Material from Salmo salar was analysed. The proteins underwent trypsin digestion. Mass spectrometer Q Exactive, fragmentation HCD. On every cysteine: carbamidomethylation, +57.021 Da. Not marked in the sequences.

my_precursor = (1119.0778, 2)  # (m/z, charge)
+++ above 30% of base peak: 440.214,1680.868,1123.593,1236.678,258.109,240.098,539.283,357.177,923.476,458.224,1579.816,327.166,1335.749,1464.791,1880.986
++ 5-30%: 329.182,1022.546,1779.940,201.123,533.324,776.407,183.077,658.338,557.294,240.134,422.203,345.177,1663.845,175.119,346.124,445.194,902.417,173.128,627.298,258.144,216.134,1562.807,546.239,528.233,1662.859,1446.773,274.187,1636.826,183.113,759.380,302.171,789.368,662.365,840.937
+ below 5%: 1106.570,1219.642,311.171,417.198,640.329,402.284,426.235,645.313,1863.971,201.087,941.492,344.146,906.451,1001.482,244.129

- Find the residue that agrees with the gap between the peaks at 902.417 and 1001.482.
  Observed difference: 99.065. Matching residue: valine (V). Residue mass: 99.068.

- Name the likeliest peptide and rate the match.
  * (ac)-ASGVTVTDEVITVFNEMKVR	almost certain, 99%

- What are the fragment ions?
  int(VT-CO) at 173.13 | y(1) at 175.12 | b(2)-H2O at 183.08 | int(VT-H2O) at 183.11 | b(2) at 201.09 | int(VT) at 201.12 | b(3)-H2O at 240.10 | int(GVT-H2O) at 240.13 | int(SGV) at 244.13 | b(3) at 258.11 | int(GVT) at 258.14 | y(2) at 274.19 | int(TVT) at 302.17 | a(4) at 329.18 | int(DEV) at 344.15 | int(SGVT) at 345.18 | int(TDE) at 346.12 | b(4) at 357.18 | y(3) at 402.28 | int(TVTD) at 417.20 | b(5)-H2O at 440.21 | int(VTDE) at 445.19 | b(5) at 458.22 | y(4) at 533.32 | b(6)-H2O at 539.28 | b(6) at 557.29 | b(7)-H2O at 640.33 | b(7) at 658.34 | y(5) at 662.37 | y(6)-NH3 at 759.38 | y(6) at 776.41 | y(14)(2+) at 840.94 | b(9) at 902.42 | y(7)-NH3 at 906.45 | y(7) at 923.48 | b(10) at 1001.48 | y(8) at 1022.55 | y(9)-NH3 at 1106.57 | y(9) at 1123.59 | y(10)-NH3 at 1219.64 | y(10) at 1236.68 | y(11) at 1335.75 | y(12)-H2O at 1446.77 | y(12) at 1464.79 | y(13) at 1579.82 | y(14)-H2O at 1662.86 | y(14)-NH3 at 1663.85 | y(14) at 1680.87 | y(15) at 1779.94 | y(16)-NH3 at 1863.97 | y(16) at 1880.99

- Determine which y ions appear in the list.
  y1, y2, y3, y4, y5, y6, y7, y8, y9, y10, y11, y12, y13, y14, y15 and y16.

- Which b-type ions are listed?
  b2, b3, b4, b5, b6, b7, b9 and b10.

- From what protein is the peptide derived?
  Cofilin-2 (COF2, B5X8Y0), residues 2 to 21.